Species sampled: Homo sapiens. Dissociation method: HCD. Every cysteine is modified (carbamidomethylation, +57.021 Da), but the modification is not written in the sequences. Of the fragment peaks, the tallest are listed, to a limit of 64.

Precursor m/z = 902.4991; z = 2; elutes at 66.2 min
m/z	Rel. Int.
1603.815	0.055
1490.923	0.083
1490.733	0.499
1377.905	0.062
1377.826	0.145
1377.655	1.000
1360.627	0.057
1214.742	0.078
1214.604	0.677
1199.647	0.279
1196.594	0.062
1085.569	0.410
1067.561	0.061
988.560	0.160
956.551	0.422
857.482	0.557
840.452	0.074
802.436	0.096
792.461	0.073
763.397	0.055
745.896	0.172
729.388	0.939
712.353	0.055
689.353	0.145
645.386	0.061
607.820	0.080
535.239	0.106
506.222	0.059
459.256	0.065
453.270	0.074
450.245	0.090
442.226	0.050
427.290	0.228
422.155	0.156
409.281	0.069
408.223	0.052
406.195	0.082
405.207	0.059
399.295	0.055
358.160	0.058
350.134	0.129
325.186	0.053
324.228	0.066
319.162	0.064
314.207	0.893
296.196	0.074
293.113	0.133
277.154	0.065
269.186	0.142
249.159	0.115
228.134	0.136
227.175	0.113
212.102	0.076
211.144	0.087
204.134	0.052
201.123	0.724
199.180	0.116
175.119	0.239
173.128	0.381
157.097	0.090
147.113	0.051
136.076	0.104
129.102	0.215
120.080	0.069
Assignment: SLILYEEVKPNLTER
Estimated confidence: confident, 99%
Other possibilities: -
Formula: C81H134N20O26; Error: +3.2 ppm; Explained intensity: 55%; Species: Homo sapiens; Order not fixed by the main ion series: S1-L2, P10-L12, T13-E14
Labelled peaks:
y(6)	729.388
b(3)	314.207
b(2)	201.123
y(7)	857.482
y(8)	956.551
a(2)	173.128
y(1)	175.119
b(4)	427.290
y(12)^2+	745.896
int. YEE	422.155
y(11)^2+	689.353
int. NL	228.134
int. YE	293.113
int. LI-28	199.180
int. LY-28	249.159
int. LI	227.175
int. LYEE	535.239
imm(Y)	136.076
y(13)^2+	802.436
int. LYE	406.195
y(10)^2+	607.820
int. PN	212.102
b(3)-18	296.196
y(7)-17	840.452
b(4)-18	409.281
int. LY	277.154
y(3)	405.207
int. EEV	358.160
a(4)	399.295
int. PNL	325.186